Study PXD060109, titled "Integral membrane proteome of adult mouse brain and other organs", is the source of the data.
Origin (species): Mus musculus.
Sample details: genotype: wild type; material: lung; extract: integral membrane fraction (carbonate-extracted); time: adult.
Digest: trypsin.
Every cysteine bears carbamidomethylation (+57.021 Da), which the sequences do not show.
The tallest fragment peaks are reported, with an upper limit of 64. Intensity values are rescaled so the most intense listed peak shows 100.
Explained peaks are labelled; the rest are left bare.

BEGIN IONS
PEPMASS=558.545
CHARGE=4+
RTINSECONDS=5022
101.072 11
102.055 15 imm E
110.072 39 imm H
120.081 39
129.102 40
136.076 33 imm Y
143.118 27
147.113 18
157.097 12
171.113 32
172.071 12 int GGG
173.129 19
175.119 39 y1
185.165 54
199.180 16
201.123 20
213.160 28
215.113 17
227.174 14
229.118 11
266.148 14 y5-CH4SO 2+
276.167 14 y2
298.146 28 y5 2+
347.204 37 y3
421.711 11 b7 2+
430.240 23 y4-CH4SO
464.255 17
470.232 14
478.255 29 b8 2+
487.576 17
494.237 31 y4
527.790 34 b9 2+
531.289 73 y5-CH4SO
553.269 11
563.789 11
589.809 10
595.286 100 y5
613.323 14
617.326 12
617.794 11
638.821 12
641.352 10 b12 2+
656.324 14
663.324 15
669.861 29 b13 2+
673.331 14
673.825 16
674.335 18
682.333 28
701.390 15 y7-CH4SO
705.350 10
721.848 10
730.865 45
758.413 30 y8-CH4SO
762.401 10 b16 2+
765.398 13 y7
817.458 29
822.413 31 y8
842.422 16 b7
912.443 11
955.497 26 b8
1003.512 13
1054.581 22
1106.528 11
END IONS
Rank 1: AKNHYEVLVLGGGAGGITM(+15.99)ATR 98%
PTMs: oxidation on M19 | Matched intensity: 49% | Organism: Mus musculus | Order taken from the database: A1-V7, L10-G12